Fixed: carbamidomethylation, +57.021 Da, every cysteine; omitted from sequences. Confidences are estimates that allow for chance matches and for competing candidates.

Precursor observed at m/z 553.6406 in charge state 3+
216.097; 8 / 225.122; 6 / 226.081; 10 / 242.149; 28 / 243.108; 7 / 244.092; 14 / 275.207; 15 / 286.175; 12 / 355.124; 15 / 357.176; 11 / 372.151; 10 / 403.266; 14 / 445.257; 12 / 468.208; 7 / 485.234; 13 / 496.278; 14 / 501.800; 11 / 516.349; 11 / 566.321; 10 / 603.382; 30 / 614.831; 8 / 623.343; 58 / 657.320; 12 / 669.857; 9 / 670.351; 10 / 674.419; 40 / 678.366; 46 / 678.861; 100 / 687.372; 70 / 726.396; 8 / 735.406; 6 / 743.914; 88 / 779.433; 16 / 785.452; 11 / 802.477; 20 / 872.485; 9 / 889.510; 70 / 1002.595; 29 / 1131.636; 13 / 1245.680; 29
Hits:
1. TAIQNELSQASIQKK 99%
Formula: C70H123N21O25
Monoisotopic mass: 1657.8999 Da
Error: +0.0 ppm
Explained intensity: 94%
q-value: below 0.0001
Precursor neutral mass: 1657.900 Da
Ion assignments: 216.097 int SQ; 226.081 int NE-H2O; 242.149 int IQ; 243.108 int QN; 244.092 int NE; 275.207 y_2; 286.175 b_3; 357.176 int NEL; 372.151 int QNE; 403.266 y_3; 445.257 y_8^2+; 485.234 int IQNE; 496.278 y_13^3+; 501.800 y_9^2+; 516.349 y_4; 566.321 y_10^2+; 603.382 y_5; 614.831 y_11-NH3^2+; 623.343 y_11^2+; 657.320 b_6; 674.419 y_6; 678.366 y_12-H2O^2+; 678.861 y_12-NH3^2+; 687.372 y_12^2+; 735.406 y_13-NH3^2+; 743.914 y_13^2+; 779.433 y_14^2+; 785.452 y_7-NH3; 802.477 y_7; 872.485 y_8-NH3; 889.510 y_8; 1002.595 y_9; 1131.636 y_10; 1245.680 y_11

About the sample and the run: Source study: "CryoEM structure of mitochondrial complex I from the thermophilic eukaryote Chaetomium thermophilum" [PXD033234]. The sample was obtained from Thermochaetoides thermophila. Sample details: material: purified mitochondrial complex I. The proteins had been digested by trypsin. Fragmentation: HCD; instrument: Orbitrap Fusion Lumos.